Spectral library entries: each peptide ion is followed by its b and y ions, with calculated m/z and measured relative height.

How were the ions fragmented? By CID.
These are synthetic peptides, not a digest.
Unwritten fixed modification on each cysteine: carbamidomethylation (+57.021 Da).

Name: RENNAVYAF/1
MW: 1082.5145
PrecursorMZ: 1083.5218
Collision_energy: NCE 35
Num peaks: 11
400.187 12 y3
400.194 12 b3
499.255 1 y4
514.237 26 b4
585.274 21 b5
684.335 24 y6
684.342 24 b6
798.378 1 y7
847.406 45 b7
918.443 100 b8
927.421 1 y8

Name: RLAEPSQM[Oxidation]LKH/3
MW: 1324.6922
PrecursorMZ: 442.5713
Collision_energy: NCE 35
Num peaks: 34
156.077 25 y1
171.118 1 b3(2+)
199.132 1 y3(2+)
235.640 1 b4(2+)
270.192 2 b2
272.649 2 y4(2+)
284.166 5 b5(2+)
284.172 5 y2
327.682 12 b6(2+)
336.679 3 y5(2+)
341.230 12 b3
380.195 1 y6(2+)
391.711 2 b7(2+)
397.256 9 y3
428.721 44 y7(2+)
465.229 13 b8(2+)
470.272 100 b4
493.242 1 y8(2+)
521.771 5 b9(2+)
528.761 1 y9(2+)
544.291 14 y4
567.325 2 b5
585.303 7 y10(2+)
585.819 7 b10(2+)
654.357 11 b6
672.350 5 y5
759.382 3 y6
782.416 5 b7
856.435 1 y7
929.451 3 b8
985.477 1 y8
1042.535 9 b9
1056.514 1 y9
1169.598 1 y10

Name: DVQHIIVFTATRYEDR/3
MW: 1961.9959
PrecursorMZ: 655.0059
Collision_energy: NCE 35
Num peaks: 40
210.098 1 y3(2+)
215.103 2 b2
290.146 11 y2
297.156 1 b5(2+)
343.161 3 b3
369.680 1 y5(2+)
403.232 1 b7(2+)
419.188 1 y3
420.204 1 y6(2+)
455.723 3 y7(2+)
480.220 14 b4
506.246 3 y8(2+)
527.290 2 b9(2+)
579.781 9 y9(2+)
582.252 4 y4
593.304 19 b5
613.332 2 b11(2+)
629.315 18 y10(2+)
685.857 97 y11(2+)
706.388 5 b6
738.353 1 y5
742.399 78 y12(2+)
772.915 3 b13(2+)
805.457 4 b7
810.928 100 y13(2+)
837.436 23 b14(2+)
839.401 2 y6
874.958 43 y14(2+)
894.949 21 b15(2+)
910.438 2 y7
924.492 1 y15(2+)
952.525 2 b8
1011.485 1 y8
1053.573 1 b9
1124.610 1 b10
1158.554 1 y9
1225.658 1 b11
1257.622 1 y10
1381.759 1 b12
1483.790 1 y12